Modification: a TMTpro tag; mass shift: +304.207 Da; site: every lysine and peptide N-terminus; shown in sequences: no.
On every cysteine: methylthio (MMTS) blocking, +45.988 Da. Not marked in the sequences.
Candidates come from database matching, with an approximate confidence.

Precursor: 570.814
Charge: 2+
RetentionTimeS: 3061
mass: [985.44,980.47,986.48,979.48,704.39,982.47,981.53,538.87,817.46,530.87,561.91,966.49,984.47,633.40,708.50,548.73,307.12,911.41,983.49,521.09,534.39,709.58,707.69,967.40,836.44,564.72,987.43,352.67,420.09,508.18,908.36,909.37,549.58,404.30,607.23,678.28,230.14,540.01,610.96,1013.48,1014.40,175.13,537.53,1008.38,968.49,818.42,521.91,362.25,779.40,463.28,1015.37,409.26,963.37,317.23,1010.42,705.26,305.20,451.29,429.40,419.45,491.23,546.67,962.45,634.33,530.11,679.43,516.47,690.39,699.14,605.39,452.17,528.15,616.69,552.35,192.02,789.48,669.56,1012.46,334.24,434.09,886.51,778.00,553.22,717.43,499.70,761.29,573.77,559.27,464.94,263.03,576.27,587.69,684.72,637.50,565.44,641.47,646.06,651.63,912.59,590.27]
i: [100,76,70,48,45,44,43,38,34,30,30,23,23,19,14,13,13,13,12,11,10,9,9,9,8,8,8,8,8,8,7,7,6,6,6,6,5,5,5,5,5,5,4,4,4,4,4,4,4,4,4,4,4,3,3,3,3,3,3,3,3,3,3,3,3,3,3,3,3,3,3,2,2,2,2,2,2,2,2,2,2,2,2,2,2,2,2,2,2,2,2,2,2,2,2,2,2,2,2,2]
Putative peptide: GTAVAICR
Reliability: very high
Alternative assignments: nothing close
Order taken from the database: none
Assigned peaks: y1 175.13; y2-NH3 307.12; a1 334.24; b1 362.25; b2 463.28; y4-NH3 491.23; y4 508.18; b3 534.39; prec-H2O 2+ 561.91; a4 605.39; y5 607.23; b4 633.40; b4 isotope 634.33; y6 678.28; y6 isotope 679.43; b5 704.39; b5 isotope 705.26; y7 779.40; a6 789.48; b6 817.46; b6 isotope 818.42; b7 966.49; b7 isotope 967.40

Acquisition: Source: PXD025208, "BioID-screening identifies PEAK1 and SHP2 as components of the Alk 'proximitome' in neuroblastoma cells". This one is from Homo sapiens. Sample details: strain: neuroblastoma cell line expressing inducible ALK-BirA*; material: cells; extract: streptavidin pull-down of biotinylated proteins. The proteins underwent trypsin digestion. MS/MS on Orbitrap Fusion Lumos, fragmentation by CID. The fragment scans are low resolution (about ±0.5 m/z).